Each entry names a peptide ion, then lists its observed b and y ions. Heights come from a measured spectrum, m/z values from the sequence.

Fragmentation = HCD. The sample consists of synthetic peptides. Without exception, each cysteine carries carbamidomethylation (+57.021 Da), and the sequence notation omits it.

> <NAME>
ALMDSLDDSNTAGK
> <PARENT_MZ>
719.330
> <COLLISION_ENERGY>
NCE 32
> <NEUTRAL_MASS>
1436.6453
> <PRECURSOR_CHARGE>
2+
mass/charge,Relative,ion
147.11,500,y_1
185.13,7900,b_2
204.13,2200,y_2
275.17,1700,y_3
316.17,400,b_3
376.22,1600,y_4
431.20,1000,b_4
490.26,1200,y_5
518.23,800,b_5
577.29,3301,y_6
627.27,300,y_12^2
692.32,3899,y_7
807.35,10000,y_8
920.43,4299,y_9
1007.46,7598,y_10
1122.49,8701,y_11
1253.53,5298,y_12
//

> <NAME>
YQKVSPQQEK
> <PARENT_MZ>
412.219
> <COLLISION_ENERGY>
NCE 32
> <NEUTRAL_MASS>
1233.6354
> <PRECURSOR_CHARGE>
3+
mass/charge,Relative,ion
147.11,8569,y_1
276.16,2856,y_2
292.13,4285,b_2
315.17,3333,y_5^2
404.21,4761,y_3
408.22,1904,y_7^2
420.22,1428,b_3
472.26,2856,y_8^2
480.25,3333,b_8^2
532.27,2380,y_4
606.32,1904,b_5
629.33,10000,y_5
716.36,10000,y_6
815.43,4285,y_7
//

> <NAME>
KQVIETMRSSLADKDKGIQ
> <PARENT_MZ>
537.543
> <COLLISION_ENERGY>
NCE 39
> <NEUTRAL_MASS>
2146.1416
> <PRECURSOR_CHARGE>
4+
mass/charge,Relative,ion
147.08,10000,y_1
257.16,641,b_2
260.16,1026,y_2
344.70,385,y_6^2
356.23,769,b_3
402.22,128,y_7^2
437.74,257,y_8^2
445.28,769,y_4
469.31,257,b_4
487.26,257,b_13^3
494.28,385,y_9^2
537.29,769,b_9^2
537.79,513,y_10^2
560.30,1155,y_5
580.81,769,b_10^2
581.31,641,y_11^2
637.35,385,b_11^2
688.40,769,y_6
730.38,257,b_13^2
775.40,513,y_14^2
803.43,385,y_7
839.93,898,y_15^2
874.46,385,y_8
896.47,641,y_16^2
//

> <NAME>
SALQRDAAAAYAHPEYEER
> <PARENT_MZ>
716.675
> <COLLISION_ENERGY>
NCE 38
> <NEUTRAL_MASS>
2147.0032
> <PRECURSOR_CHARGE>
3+
mass/charge,Relative,ion
159.08,200,b_2
175.12,1600,y_1
304.16,2200,y_2
407.21,400,b_8^2
411.69,600,y_6^2
442.73,600,b_9^2
478.25,400,b_10^2
480.21,400,y_7^2
556.32,200,b_5
596.27,1899,y_4
597.26,500,y_9^2
671.35,400,b_6
725.31,800,y_5
742.38,300,b_7
776.88,200,b_15^2
813.42,900,b_8
822.36,10000,y_6
884.46,1200,b_9
955.50,3201,b_10
959.42,1200,y_7
1030.46,700,y_8
1118.56,1300,b_11
1189.60,2500,b_12
1193.52,200,y_9
1326.65,300,b_13
//

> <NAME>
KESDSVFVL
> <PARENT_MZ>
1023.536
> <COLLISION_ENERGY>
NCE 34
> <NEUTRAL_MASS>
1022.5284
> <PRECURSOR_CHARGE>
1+
mass/charge,Relative,ion
231.17,300,y_2
258.14,3799,b_2
345.18,3101,b_3
378.24,300,y_3
460.20,8398,b_4
547.24,3501,b_5
646.30,10000,b_6
793.37,8301,b_7
892.44,5801,b_8
//

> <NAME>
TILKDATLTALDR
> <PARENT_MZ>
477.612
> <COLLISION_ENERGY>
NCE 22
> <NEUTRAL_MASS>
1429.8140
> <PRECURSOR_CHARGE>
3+
mass/charge,Relative,ion
175.12,600,y_1
215.14,3201,b_2
237.64,500,y_4^2
288.16,3301,y_5^2
290.15,1000,y_2
344.70,600,y_6^2
372.22,600,b_7^2
403.23,4900,y_3
428.76,500,b_8^2
474.27,7202,y_4
479.28,1500,b_9^2
552.31,800,y_10^2
575.31,10000,y_5
608.85,7900,y_11^2
642.38,1100,b_6
665.39,200,y_12^2
688.40,1000,y_6
743.43,5000,b_7
789.45,200,y_7
856.51,2600,b_8
860.48,100,y_8
957.56,400,b_9
975.51,400,y_9
//

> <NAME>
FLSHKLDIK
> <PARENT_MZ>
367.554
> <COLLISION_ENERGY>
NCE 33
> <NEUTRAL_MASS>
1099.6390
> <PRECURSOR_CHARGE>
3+
mass/charge,Relative,ion
147.11,10000,y_1
243.13,200,b_4^2
260.20,9102,y_2
261.16,500,b_2
348.19,200,b_3
375.22,1400,y_3
377.23,2600,y_6^2
420.75,2900,y_7^2
477.29,800,y_8^2
488.31,2400,y_4
613.35,200,b_5
616.40,3301,y_5
753.46,600,y_6
840.49,400,y_7
//

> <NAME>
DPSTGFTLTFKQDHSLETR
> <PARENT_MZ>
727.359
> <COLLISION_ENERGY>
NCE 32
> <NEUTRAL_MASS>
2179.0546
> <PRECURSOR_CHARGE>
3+
mass/charge,Relative,ion
175.12,6001,y_1
213.09,3999,b_2
276.17,5801,y_2
300.12,2600,b_3
557.29,1801,y_9^2
605.33,3101,y_5
630.82,2700,y_10^2
681.34,5098,y_11^2
737.89,3601,y_12^2
742.38,7598,y_6
788.41,5298,y_13^2
857.41,4700,y_7
861.94,3701,y_14^2
890.45,8198,y_15^2
940.98,5298,y_16^2
984.49,6099,y_17^2
985.47,10000,y_8
1113.56,5200,y_9
1260.63,2200,y_10
1361.68,3899,y_11
//

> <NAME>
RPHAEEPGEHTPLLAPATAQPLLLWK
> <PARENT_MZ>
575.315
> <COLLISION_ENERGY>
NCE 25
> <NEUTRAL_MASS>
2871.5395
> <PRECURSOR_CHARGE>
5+
mass/charge,Relative,ion
147.11,300,y_1
254.16,600,b_2
333.19,600,y_2
360.67,300,b_6^2
385.25,2100,y_6^2
414.53,700,b_11^3
446.28,400,y_3
449.28,100,y_7^2
484.57,500,b_13^3
522.27,1600,b_14^3
545.95,2900,b_15^3
559.36,500,y_4
570.76,300,b_10^2
578.30,600,b_16^3
601.98,400,b_17^3
619.37,200,y_11^2
621.29,700,b_11^2
635.66,500,b_18^3
672.44,400,y_5
720.34,100,b_6
726.35,2000,b_13^2
769.50,8901,y_6
782.90,3899,b_14^2
818.42,10000,b_15^2
847.46,200,b_24^3
897.56,900,y_7
902.46,1000,b_17^2
952.98,100,b_18^2
968.59,400,y_8
988.50,100,b_19^2
1069.64,200,y_9
//

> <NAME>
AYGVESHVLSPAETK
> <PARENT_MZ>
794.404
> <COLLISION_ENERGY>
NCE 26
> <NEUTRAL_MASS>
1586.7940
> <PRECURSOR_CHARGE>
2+
mass/charge,Relative,ion
147.11,1771,y_1
235.11,1354,b_2
248.16,7812,y_2
292.13,3438,b_3
377.20,1250,y_3
391.20,2291,b_4
448.24,312,y_4
491.27,1042,y_9^2
520.24,1459,b_5
534.79,1562,y_10^2
545.29,8022,y_5
599.31,3020,y_11^2
606.31,417,b_12^2
607.27,833,b_6
632.33,7603,y_6
648.84,1562,y_12^2
670.83,521,b_13^2
677.35,10000,y_13^2
721.35,625,b_14^2
744.33,3438,b_7
745.41,8540,y_7
758.89,2812,y_14^2
843.40,7085,b_8
844.48,4480,y_8
956.48,6353,b_9
981.54,3855,y_9
1043.52,5938,b_10
1068.57,5522,y_10
1197.61,6460,y_11
1211.61,1250,b_12
1296.68,208,y_12
1340.65,5210,b_13
1353.70,1771,y_13
1441.70,938,b_14
//

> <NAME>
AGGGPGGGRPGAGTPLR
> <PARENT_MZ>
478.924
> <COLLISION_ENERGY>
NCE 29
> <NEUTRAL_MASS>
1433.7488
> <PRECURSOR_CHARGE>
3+
mass/charge,Relative,ion
129.07,2000,b_2
175.12,1000,y_1
186.09,1333,b_3
243.11,2333,b_4
385.26,333,y_3
491.28,1000,y_10^2
519.79,3332,y_11^2
548.30,10000,y_12^2
596.83,8666,y_13^2
625.34,1666,y_14^2
653.85,3000,y_15^2
682.36,2667,y_16^2
768.44,333,y_8
//